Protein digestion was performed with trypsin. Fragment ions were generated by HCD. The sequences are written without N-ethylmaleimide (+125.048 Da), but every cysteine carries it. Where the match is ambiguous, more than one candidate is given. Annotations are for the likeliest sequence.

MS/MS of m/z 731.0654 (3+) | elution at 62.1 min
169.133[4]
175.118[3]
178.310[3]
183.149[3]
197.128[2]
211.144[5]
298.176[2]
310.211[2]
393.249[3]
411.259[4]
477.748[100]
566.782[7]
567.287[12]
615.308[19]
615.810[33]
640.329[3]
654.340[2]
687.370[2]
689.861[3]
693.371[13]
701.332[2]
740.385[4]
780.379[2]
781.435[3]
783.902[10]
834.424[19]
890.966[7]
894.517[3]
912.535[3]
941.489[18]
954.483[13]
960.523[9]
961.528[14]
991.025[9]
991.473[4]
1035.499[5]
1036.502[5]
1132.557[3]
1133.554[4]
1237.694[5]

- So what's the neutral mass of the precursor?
  Neutral mass: 2190.174 Da; formula: (m/z − 1.00728) × 3.

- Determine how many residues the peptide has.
  The peptide is 19 residues long.

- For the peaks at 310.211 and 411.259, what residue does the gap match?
  The gap is 101.048, which matches threonine (T), residue mass 101.048.

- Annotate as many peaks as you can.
  169.13 → int PV-CO
175.12 → y1
183.15 → a2
197.13 → int PV
211.14 → b2
298.18 → int PVT
310.21 → b3
393.25 → b4-H2O
411.26 → b4
477.75 → y7²⁺
640.33 → y10²⁺
689.86 → y11²⁺
693.37 → y18³⁺
701.33 → y5
740.39 → y12²⁺
780.38 → int PRPEYH
783.90 → y13²⁺
834.42 → y14²⁺
890.97 → y15²⁺
894.52 → b9-H2O
912.54 → b9
941.49 → y16²⁺
954.48 → y7
991.03 → y17²⁺
1237.69 → b12

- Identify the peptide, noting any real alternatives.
  1. IPVTLTSTVPLDPRPEYHR (99%)